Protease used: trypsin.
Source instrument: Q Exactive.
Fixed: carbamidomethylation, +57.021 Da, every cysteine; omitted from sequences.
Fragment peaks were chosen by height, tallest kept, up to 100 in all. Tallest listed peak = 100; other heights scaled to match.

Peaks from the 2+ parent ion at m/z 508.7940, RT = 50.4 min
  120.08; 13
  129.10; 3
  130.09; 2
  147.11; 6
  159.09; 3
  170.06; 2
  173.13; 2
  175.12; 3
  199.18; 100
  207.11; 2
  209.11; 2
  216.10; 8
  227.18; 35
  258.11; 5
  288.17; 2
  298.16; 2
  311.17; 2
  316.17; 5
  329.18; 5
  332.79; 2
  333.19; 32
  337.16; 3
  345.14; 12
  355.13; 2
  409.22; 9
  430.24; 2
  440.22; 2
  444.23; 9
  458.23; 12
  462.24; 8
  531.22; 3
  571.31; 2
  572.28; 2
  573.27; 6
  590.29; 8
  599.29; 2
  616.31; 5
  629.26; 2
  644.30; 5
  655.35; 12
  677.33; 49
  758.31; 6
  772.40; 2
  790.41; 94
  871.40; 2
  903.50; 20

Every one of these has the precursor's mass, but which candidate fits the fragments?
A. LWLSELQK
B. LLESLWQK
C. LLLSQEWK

C, sequence LLLSQEWK. Count of matched b and y ions: 2 for A, 4 for B and 8 for C.

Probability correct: 99%
Peak identities:
m/z 129.10: y1-H2O
m/z 130.09: y1-NH3
m/z 147.11: y1
m/z 159.09: immonium W
m/z 199.18: a2
m/z 216.10: SQ internal
m/z 227.18: b2
m/z 258.11: QE internal
m/z 311.17: LSQ-H2O internal
m/z 316.17: y2-NH3
m/z 329.18: LSQ internal
m/z 333.19: y2
m/z 345.14: SQE internal
m/z 444.23: y3-H2O
m/z 458.23: LSQE internal
m/z 462.24: y3
m/z 531.22: SQEW internal
m/z 572.28: y4-H2O
m/z 573.27: y4-NH3
m/z 590.29: y4
m/z 677.33: y5
m/z 772.40: y6-H2O
m/z 790.41: y6
m/z 903.50: y7
Further peaks fit a co-eluting peptide: AHQYEELFVAYR (3+, m/z 509.25): y1 175.12, b2 209.11, b3 337.16, y3 409.22, y5 655.35, b6 758.31, b7 871.40